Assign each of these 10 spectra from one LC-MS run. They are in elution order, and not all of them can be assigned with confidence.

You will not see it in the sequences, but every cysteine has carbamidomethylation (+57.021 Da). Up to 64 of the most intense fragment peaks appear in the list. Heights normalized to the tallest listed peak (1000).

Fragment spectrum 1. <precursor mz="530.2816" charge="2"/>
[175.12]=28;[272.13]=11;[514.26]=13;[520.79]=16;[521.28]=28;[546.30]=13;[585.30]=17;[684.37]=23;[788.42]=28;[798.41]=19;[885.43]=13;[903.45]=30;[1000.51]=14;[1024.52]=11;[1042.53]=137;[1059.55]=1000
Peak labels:
ion	m/z
p	1059.55
y8	903.45
p-H2O^2+	521.28
y1	175.12
y7	788.42
b6	684.37
b7	798.41
b5	585.30
y5	546.30
b8	885.43
b4	514.26
b2	272.13
Top hit: RDLEAVNSR (confidence 99%)
Bond coverage: 7 of 8

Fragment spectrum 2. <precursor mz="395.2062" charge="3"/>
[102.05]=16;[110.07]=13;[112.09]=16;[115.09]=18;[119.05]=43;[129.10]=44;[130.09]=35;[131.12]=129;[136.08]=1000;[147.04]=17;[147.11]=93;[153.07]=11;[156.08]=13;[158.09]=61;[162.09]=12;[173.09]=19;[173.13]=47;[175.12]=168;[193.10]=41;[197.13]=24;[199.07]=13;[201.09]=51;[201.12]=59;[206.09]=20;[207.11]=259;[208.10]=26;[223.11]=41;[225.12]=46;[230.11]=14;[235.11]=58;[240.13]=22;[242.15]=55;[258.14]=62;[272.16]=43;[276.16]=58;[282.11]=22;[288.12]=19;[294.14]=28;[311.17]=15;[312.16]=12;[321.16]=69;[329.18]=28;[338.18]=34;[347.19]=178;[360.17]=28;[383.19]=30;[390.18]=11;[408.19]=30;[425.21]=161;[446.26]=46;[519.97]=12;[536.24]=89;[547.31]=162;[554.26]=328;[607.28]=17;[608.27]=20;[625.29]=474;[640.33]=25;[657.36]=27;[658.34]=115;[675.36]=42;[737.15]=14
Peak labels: no assignments
Top hit: not identified

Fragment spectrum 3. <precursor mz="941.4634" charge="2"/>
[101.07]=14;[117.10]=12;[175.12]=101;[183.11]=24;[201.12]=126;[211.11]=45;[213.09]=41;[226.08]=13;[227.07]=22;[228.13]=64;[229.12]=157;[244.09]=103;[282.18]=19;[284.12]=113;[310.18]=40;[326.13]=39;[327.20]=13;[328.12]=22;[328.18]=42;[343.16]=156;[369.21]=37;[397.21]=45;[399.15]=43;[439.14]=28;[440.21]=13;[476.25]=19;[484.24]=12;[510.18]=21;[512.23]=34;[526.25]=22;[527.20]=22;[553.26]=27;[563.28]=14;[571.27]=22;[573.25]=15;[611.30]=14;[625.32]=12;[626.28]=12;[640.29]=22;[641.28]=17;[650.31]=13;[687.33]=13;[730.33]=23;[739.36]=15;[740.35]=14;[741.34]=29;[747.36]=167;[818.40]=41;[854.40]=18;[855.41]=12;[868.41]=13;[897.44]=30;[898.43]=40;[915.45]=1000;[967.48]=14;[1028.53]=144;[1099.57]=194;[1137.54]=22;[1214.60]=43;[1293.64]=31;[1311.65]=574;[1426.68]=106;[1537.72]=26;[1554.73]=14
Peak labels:
ion	m/z
y9	915.45
y13	1311.65
y11	1099.57
y7	747.36
b2	229.12
int. VQD	343.16
y10	1028.53
a2	201.12
int. PDA	284.12
y14	1426.68
int. QD	244.09
y1	175.12
int. VQ	228.13
b2-H2O	211.11
int. PDAL	397.21
int. DPDA	399.15
y12	1214.60
b3	328.18
y8	818.40
int. DP	213.09
b3-H2O	310.18
y9-NH3	898.43
y13-H2O	1293.64
y9-H2O	897.44
b5-H2O	553.26
y15-NH3	1537.72
y7-NH3	730.33
int. DPD	328.12
b5	571.27
int. ALP	282.18
y4	476.25
b8	854.40
int. PSSSVD	573.25
y15	1554.73
Imm-Q	101.07
b9	967.48
y5	563.28
int. VVQ	327.20
y6	650.31
Top hit: EVVQDPDALPAPSSSVDR (confidence 99%)
Bond coverage: 14 of 17

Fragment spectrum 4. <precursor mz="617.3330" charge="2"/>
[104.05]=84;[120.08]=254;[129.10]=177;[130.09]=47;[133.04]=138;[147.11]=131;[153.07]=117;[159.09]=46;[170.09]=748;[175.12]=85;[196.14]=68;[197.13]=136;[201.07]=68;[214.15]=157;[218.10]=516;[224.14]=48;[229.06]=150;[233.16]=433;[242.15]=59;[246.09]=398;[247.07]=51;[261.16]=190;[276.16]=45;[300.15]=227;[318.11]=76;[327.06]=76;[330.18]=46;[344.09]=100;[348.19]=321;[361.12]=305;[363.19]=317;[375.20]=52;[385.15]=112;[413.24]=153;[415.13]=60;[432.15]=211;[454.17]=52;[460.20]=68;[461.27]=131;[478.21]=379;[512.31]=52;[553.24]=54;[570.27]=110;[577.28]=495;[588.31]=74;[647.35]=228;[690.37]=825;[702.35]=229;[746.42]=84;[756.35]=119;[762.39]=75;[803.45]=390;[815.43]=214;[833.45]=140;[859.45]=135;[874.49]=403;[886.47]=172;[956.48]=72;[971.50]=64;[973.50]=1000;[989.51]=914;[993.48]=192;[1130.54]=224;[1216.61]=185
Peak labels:
ion	m/z
y9	973.50
a2	233.16
b3	348.19
Imm-F	120.08
y6	702.35
int. VAE	300.15
y7	815.43
b2	261.16
y8	886.47
y1	175.12
y5	588.31
y9-NH3	956.48
y3	375.20
b3-H2O	330.18
Top hit: FISALNNVAER (confidence 99%)
Bond coverage: 7 of 10
Probably co-isolated: NMDAIIVDSEK [z=2] - y1 147.11, b2 246.09, y2 276.16, b3 361.12, y3 363.19, b4 432.15, y4 478.21, y5 577.28, y6 690.37, y7 803.45, y8 874.49, y9 989.51

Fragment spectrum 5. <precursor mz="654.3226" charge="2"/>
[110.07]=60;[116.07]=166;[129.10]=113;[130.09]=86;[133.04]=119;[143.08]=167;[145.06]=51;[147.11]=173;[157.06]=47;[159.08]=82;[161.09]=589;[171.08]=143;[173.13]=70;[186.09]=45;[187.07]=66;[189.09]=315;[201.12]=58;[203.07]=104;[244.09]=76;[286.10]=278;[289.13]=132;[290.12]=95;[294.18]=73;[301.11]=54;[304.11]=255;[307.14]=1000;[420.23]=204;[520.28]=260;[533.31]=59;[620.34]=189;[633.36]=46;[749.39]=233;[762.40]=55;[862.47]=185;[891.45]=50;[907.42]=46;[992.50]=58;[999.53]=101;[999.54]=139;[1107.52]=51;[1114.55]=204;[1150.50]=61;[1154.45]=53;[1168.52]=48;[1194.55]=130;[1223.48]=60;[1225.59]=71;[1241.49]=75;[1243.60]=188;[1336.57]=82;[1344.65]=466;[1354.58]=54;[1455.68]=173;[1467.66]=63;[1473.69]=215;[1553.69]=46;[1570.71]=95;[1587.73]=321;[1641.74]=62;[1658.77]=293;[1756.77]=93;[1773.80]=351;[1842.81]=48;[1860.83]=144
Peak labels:
ion	m/z
y4	520.28
y1	147.11
y10	1194.55
y1-H2O	129.10
y1-NH3	130.09
y2	294.18
a2	173.13
y8	992.50
b2	201.12
y6	762.40
y9	1107.52
y7	891.45
y5	633.36
Top hit: ISDTEELPEFK (confidence 90%)
Bond coverage: 9 of 10

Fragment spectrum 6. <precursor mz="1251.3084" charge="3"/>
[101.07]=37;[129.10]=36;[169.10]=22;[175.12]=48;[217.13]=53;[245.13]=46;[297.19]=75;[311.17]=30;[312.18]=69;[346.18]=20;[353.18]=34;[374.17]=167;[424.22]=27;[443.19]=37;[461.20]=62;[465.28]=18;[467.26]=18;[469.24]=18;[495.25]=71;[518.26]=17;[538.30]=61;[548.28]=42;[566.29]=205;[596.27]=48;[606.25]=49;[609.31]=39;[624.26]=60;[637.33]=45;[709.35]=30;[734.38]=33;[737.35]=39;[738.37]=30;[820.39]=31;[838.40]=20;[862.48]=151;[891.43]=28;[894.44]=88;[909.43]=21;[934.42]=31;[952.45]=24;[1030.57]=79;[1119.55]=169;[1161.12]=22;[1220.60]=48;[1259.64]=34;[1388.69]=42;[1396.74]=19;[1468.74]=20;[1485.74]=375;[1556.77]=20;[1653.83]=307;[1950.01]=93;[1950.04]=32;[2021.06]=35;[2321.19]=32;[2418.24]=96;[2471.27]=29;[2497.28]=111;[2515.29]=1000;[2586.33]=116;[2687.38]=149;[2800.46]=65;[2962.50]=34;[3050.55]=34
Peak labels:
ion	m/z
y27	2515.29
y15	1485.74
y17	1653.83
y11	1119.55
int. PFE	374.17
y29	2687.38
y28	2586.33
y27-H2O	2497.28
y26	2418.24
y20	1950.01
y8	894.44
int. PAK	297.19
int. PPGTAA	495.25
y2	312.18
y30	2800.46
int. PFES	461.20
int. PFESY	624.26
int. PF-CO	217.13
y1	175.12
y12	1220.60
int. PF	245.13
y14	1388.69
int. PFESYI	737.35
y5	609.31
Imm-Q	101.07
y21	2021.06
y32	3050.55
int. PPGT	353.18
y25	2321.19
b8-H2O	934.42
b3-H2O	311.17
b8	952.45
int. AP	169.10
y16	1556.77
int. PGTAAA	469.24
int. PAKPA	465.28
Top hit: LSQPFESYITAPPGTAAAPAKPAPPATPGAPTSPAEHR (confidence 99%)
Bond coverage: 19 of 37

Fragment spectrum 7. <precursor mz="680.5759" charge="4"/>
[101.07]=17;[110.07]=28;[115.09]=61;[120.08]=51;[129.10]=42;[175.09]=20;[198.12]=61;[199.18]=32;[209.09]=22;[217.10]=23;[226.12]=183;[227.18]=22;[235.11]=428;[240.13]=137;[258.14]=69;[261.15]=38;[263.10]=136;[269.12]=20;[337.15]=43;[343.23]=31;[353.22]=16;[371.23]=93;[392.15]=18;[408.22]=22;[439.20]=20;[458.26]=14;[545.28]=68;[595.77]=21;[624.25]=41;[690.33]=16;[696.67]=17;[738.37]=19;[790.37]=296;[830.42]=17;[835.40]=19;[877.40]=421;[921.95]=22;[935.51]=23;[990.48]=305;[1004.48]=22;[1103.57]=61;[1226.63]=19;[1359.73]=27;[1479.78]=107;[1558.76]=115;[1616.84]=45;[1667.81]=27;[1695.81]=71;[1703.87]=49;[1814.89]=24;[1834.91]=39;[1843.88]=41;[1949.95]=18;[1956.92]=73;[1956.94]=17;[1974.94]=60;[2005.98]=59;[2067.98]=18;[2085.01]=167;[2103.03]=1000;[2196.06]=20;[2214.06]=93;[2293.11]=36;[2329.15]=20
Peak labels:
ion	m/z
y18	2103.03
a2	235.11
int. PQ	226.12
y18-H2O	2085.01
b2	263.10
y12	1479.78
y19-NH3	2214.06
y4	545.28
int. PQ-CO	198.12
y17	2005.98
Imm-F	120.08
y14	1703.87
y13	1616.84
y1-H2O	129.10
int. PGNMSH	624.25
y15	1834.91
y2	261.15
Imm-H	110.07
y3	408.22
int. PGN	269.12
y10	1226.63
b3	392.15
y7	830.42
Imm-Q	101.07
Top hit: DFEPQPGNMSHPRPWLGLDHFNK (confidence 99%)
Bond coverage: 13 of 22

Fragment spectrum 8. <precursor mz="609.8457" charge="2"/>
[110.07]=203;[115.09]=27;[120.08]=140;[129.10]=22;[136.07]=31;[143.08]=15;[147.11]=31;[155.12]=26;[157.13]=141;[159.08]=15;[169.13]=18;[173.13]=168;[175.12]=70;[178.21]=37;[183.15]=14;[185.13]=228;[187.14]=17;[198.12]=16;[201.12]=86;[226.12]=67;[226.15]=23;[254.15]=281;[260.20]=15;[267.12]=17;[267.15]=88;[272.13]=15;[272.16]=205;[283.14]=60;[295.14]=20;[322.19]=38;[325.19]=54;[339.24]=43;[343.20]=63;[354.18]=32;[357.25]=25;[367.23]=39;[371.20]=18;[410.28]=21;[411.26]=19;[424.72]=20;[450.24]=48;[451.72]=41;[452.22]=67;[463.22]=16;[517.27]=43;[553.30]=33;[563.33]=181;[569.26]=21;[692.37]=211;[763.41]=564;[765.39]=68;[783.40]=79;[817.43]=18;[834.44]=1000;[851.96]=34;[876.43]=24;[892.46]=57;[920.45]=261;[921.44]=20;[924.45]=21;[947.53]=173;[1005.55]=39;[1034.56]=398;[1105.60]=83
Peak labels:
ion	m/z
y7	834.44
y6	763.41
y9	1034.56
b3-H2O	254.15
b2	185.13
y5	692.37
b3	272.16
y4	563.33
y8	947.53
int. SI-CO	173.13
a2	157.13
Imm-F	120.08
int. SI	201.12
y10	1105.60
y1	175.12
int. ASIA	343.20
y3	450.24
b4-H2O	367.23
y2	322.19
y10^2+	553.30
int. AA-CO	115.09
y7-NH3	817.43
int. AA	143.08
int. AS	159.08
Top hit: LASIAAELQFR (confidence 99%)
Bond coverage: 10 of 10

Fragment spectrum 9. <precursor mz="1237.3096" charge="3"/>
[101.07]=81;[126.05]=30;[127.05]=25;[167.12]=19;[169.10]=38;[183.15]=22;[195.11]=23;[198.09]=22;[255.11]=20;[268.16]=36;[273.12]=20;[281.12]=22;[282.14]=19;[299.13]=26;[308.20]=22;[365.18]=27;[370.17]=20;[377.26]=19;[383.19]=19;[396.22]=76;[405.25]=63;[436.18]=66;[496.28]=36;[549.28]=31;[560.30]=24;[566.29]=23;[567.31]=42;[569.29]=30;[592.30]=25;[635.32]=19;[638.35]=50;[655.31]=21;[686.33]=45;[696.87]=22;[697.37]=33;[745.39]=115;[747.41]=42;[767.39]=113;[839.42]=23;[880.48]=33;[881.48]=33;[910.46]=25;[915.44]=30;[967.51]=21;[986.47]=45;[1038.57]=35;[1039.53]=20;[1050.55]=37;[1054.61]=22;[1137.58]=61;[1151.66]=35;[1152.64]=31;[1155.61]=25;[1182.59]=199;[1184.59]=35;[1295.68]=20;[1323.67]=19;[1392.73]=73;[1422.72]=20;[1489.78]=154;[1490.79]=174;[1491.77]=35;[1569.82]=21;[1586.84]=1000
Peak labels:
ion	m/z
y14	1586.84
y10	1182.59
y13 M+1	1490.79
y13	1489.78
y13^2+	745.39
Imm-Q	101.07
int. PAVQ	396.22
y12	1392.73
y3	436.18
int. LPPP	405.25
y8	986.47
y5	686.33
int. PPSTLA	567.31
int. PA	169.10
int. PAV	268.16
int. PPSTL	496.28
y12^2+ M+1	697.37
y4	549.28
y7	915.44
b10	910.46
b2-H2O	127.05
b9	839.42
int. PP	195.11
int. LPP	308.20
y12^2+	696.87
b7	655.31
y14-NH3	1569.82
b3-H2O	255.11
y11	1295.68
b4	370.17
b3	273.12
int. PPST	383.19
int. PP-CO	167.12
int. PPS	282.14
Top hit: GSQPPSTLAAELSTSPAVQSTLPPPLPVATQHICEK (confidence 90%)
Bond coverage: 15 of 35

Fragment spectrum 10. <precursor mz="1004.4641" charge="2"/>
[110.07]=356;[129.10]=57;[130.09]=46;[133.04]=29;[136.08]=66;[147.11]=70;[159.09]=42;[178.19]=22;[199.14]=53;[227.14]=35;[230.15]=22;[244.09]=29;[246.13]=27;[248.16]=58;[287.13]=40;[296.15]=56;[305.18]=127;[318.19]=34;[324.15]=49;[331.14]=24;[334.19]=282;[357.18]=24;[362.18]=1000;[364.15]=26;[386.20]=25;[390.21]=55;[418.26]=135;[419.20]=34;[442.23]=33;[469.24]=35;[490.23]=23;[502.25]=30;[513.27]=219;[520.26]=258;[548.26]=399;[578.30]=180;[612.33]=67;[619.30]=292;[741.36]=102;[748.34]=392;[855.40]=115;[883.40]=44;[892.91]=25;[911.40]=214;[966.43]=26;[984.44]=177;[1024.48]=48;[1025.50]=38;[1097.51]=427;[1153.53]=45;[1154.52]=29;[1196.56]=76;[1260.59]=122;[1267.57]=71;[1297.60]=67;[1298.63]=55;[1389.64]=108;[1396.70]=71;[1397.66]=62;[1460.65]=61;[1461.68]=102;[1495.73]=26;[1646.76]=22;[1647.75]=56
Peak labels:
ion	m/z
b3	362.18
b4	548.26
b6	748.34
Imm-H	110.07
b5	619.30
a3	334.19
a4	520.26
b7	911.40
y5	578.30
y8	984.44
y4	418.26
y3	305.18
y10	1260.59
y7	855.40
y11	1389.64
y6	741.36
b10	1267.57
y1	147.11
Imm-Y	136.08
y2	248.16
y1-H2O	129.10
int. HW-CO	296.15
int. HW	324.15
b8	1024.48
y1-NH3	130.09
b9	1153.53
y14-H2O^2+	883.40
Imm-W	159.09
Imm-C(cam)	133.04
int. EN	244.09
y8-H2O	966.43
int. AEY	364.15
int. CLG	331.14
int. IEN	357.18
y2-H2O	230.15
y13	1646.76
Top hit: [Gln->pyro-Glu]-QLHWAEYIENYCLGTK (confidence 99%)
Bond coverage: 13 of 15

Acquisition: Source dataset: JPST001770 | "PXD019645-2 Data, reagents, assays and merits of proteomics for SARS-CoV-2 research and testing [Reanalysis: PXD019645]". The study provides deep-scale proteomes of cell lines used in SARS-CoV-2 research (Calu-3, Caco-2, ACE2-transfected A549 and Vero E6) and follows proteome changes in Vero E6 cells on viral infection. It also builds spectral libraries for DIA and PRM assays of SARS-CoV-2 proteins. Protease used: trypsin. Spectrometer: Orbitrap Fusion Lumos.